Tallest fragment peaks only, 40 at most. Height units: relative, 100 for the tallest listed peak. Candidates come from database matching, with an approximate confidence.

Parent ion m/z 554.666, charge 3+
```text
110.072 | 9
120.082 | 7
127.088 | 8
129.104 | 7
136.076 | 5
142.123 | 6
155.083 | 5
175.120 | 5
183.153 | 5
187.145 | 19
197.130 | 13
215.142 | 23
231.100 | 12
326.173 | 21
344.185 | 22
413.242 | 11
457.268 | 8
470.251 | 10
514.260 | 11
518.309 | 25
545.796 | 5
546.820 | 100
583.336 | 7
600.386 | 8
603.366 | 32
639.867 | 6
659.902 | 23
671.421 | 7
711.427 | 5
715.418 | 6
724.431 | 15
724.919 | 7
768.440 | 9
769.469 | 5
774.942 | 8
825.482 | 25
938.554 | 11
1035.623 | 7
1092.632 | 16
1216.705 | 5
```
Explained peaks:
110.072,immonium H
127.088,internal-GP-CO
155.083,internal-GP
175.120,y1
187.145,a2
197.130,b2-H2O
215.142,b2
231.100,internal-TE
326.173,b3-H2O
344.185,b3
413.242,y8++
457.268,b4
470.251,y4
518.309,y10++
546.820,y11++
583.336,y5
603.366,y12++
659.902,y13++
711.427,y6
715.418,y14-H2O++
724.431,b7
768.440,y7
774.942,y15++
825.482,y8
938.554,y9
1035.623,y10
1092.632,y11
Proposed peptide: LTELIGPLGGKLHTGR - very strong, 99%
Bond coverage: 13 of 15; Source protein: Argininosuccinate lyase (argH, A0A4V0YQY8); Precursor neutral mass: 1660.976 Da; Order not shown by the fragments: H13-G15

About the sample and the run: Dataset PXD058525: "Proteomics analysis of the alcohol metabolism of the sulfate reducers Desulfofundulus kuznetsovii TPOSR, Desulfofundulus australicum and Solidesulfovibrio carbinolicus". Sample details: material: cells; genotype: wild type; treatment: electron donor: ethanol; dose: 20 mM; medium: sulfate basal medium with cobalt and vitamin B12; time: mid-exponential phase. Proteolytic enzyme: trypsin. Precursors were fragmented using HCD; instrument: Orbitrap Exploris 480.